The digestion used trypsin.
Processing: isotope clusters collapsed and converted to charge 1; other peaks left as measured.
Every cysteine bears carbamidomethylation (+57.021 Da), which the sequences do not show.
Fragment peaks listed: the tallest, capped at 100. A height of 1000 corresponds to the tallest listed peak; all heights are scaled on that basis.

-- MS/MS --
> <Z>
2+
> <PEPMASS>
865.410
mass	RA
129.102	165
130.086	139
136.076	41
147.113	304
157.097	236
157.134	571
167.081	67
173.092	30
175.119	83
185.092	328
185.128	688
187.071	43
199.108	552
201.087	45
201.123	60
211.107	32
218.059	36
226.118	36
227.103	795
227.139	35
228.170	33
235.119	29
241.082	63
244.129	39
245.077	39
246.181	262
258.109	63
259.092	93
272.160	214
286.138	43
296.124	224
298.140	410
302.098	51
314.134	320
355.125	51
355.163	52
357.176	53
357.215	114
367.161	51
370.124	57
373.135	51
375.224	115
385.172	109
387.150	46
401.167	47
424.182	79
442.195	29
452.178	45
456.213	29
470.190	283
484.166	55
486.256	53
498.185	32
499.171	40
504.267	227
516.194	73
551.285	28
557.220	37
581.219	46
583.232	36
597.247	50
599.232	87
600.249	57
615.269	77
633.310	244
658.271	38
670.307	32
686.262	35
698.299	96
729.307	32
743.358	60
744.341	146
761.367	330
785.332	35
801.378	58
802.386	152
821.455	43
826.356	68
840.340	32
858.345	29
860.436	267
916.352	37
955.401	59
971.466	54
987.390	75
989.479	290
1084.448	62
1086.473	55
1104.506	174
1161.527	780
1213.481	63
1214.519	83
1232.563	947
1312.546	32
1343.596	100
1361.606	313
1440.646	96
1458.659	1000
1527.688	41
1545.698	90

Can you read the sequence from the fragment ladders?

The precursor ion at m/z 865.410 carries charge 2+, so its neutral mass is 1728.805 Da.

y ions, from the C-terminus, starting at water plus a proton (19.018):
y1 147.113: +128.095 = K
y2 246.181: +99.068 = V
y3 375.224: +129.043 = E
y4 504.267: +129.043 = E
y5 633.310: +129.043 = E
y6 761.367: +128.057 = Q
y7 860.436: +99.069 = V
y8 989.479: +129.043 = E
y9 1104.506: +115.027 = D
y10 1161.527: +57.021 = G
y11 1232.563: +71.036 = A
y12 1361.606: +129.043 = E
y13 1458.659: +97.053 = P
y14 1545.698: +87.039 = S
Intact peptide (MH+) less the final y ion: 184.11 = a gap, perhaps A + L/I

From the N-terminus, the b series, with one proton (1.007) as its origin:
b2 185.128: +184.121 = a gap, perhaps A + L/I
b3 272.160: +87.032 = S

Together the steps give {184.121}SPEAGDEVQEEEVK, with each open stretch written as its mass.

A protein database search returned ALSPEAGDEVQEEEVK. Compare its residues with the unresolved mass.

184.121 Da is AL, whose residues add up to 184.121.
Calculated mass 1728.805 Da; observed 1728.805 Da.

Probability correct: 99%
Matched peaks: 147.11 [y1], 246.18 [y2], 375.22 [y3], 504.27 [y4], 633.31 [y5], 761.37 [y6], 860.44 [y7], 989.48 [y8], 1104.51 [y9], 1161.53 [y10], 1232.56 [y11], 1361.61 [y12], 1458.66 [y13], 1545.70 [y14], 185.13 [b2], 272.16 [b3], 129.10 [y1-H2O], 130.09 [y1-NH3], 228.17 [y2-H2O], 357.22 [y3-H2O], 486.26 [y4-H2O], 743.36 [y6-H2O], 744.34 [y6-NH3], 971.47 [y8-H2O], 1343.60 [y12-H2O], 1440.65 [y13-H2O], 1527.69 [y14-H2O], 551.29 [b6-H2O], 157.13 [a2], 157.10 [int SP-CO], 167.08 [int SP-H2O], 173.09 [int EA-CO], 185.09 [int SP], 199.11 [int PE-CO], 201.09 [int EA], 201.12 [int LS], 227.10 [int PE], 241.08 [int EE-H2O], 245.08 [int DE], 258.11 [int QE], 259.09 [int EE], 296.12 [int SPE-H2O], 298.14 [int PEA], 302.10 [int GDE], 314.13 [int SPE], 355.16 [int PEAG], 357.18 [int EVQ], 373.14 [int EAGD], 385.17 [int SPEA], 387.15 [int QEE], 401.17 [int GDEV], 470.19 [int PEAGD], 516.19 [int QEEE], 599.23 [int PEAGDE]